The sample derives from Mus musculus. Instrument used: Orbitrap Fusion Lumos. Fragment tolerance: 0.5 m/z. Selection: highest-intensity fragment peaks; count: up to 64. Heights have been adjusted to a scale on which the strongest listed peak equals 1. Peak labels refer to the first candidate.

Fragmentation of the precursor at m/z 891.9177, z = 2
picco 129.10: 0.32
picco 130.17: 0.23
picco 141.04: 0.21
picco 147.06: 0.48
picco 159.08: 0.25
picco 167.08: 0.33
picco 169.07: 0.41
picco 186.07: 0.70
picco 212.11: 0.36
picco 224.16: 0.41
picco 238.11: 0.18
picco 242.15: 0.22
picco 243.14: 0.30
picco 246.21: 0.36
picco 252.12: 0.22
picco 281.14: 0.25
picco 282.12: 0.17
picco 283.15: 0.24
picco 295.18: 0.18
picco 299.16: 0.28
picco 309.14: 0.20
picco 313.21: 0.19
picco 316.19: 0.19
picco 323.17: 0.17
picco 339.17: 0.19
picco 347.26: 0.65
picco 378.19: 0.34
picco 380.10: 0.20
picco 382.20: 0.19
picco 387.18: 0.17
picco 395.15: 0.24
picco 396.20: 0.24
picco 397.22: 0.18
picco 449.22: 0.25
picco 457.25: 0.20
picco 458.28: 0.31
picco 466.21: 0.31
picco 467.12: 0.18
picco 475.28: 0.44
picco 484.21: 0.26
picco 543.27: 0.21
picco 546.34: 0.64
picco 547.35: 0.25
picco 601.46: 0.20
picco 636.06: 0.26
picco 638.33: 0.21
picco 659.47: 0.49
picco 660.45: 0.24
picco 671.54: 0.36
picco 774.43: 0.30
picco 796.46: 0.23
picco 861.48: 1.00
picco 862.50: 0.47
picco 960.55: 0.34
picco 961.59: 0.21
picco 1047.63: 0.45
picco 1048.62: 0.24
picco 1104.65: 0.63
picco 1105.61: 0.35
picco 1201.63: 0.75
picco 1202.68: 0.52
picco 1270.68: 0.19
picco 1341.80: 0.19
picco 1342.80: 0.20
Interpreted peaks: {"y8": 861.48, "y12": 1201.63, "b2": 186.07, "y3": 347.26, "y5": 546.34, "y11": 1104.65, "y12 M+1": 1202.68, "y6": 659.47, "y1": 147.06, "y8 M+1": 862.50, "y10": 1047.63, "y4": 475.28, "b2-NH3": 169.07, "y14-H3PO4^2": 671.54, "y2": 246.21, "y11 M+1": 1105.61, "y9": 960.55, "y1-H2O": 129.10, "y4-NH3": 458.28, "b3": 243.14, "y7": 774.43, "y13-H3PO4^2": 636.06, "b6-H3PO4": 484.21, "y5 M+1": 547.35, "y10 M+1": 1048.62, "y6 M+1": 660.45, "y9 M+1": 961.59, "b8-H3PO4": 638.33, "y12^2": 601.46, "y4-H2O": 457.25, "y14-H3PO4 M+1": 1342.80, "y14-H3PO4": 1341.80, "y13-H3PO4": 1270.68, "a4": 316.19, "a5": 387.18}
Peptide candidates:
- GQGTAS(+79.97)PGSVSDLAQTVK	95%
PTMs: phosphorylation on S6
Chemical formula: C70H120N21O31P
Monoisotopic mass: 1781.8197 Da
Error: +0.7 ppm
Share of listed intensity explained: 66%
From protein: Adenylate cyclase type 9 (Adcy9, P51830)
Observed mass: 1781.821 Da
Order not fixed by the main ion series: G1-Q2, T4-S6